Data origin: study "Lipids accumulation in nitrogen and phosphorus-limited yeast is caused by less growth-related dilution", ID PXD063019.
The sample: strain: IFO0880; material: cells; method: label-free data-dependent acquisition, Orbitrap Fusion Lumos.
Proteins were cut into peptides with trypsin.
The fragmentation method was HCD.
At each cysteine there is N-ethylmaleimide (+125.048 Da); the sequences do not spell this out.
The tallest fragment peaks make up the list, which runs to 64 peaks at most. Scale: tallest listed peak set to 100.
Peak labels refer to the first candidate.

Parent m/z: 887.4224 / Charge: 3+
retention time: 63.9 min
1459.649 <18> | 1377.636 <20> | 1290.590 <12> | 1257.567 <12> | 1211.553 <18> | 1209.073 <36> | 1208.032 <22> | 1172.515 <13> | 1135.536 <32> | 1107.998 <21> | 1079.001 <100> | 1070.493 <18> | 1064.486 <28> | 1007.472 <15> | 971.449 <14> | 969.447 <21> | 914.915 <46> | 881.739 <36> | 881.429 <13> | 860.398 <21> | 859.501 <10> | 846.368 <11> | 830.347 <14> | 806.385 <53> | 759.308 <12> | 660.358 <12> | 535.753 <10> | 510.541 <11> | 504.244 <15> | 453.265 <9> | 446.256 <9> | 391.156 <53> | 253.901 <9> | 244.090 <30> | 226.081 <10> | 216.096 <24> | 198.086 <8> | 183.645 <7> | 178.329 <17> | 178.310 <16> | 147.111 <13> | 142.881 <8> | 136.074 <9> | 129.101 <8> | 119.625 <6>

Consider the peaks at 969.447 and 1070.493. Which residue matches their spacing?
The spacing of 101.046 matches threonine (T), whose residue mass is 101.048.

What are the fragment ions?
1079.001 is y20++, 391.156 is b3, 806.385 is y22+++, 914.915 is y17++, 881.739 is p-NH3+++, 1209.073 is y22++, 1135.536 is y21++, 244.090 is b2, 216.096 is a2, 1208.032 is b22++, 1107.998 is b20++, 969.447 is y9, 1070.493 is y10, 504.244 is b4, 971.449 is y18++, 147.111 is y1, 1172.515 is b21++, 660.358 is y6, 1290.590 is y12, 1257.567 is b23++, 535.753 is y10++, 226.081 is b2-H2O, 136.074 is immonium Y, 446.256 is y4, 129.101 is y1-H2O

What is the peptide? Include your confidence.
{"NEFISQLHNSLSGYTGHDVDEAVK": 0.99}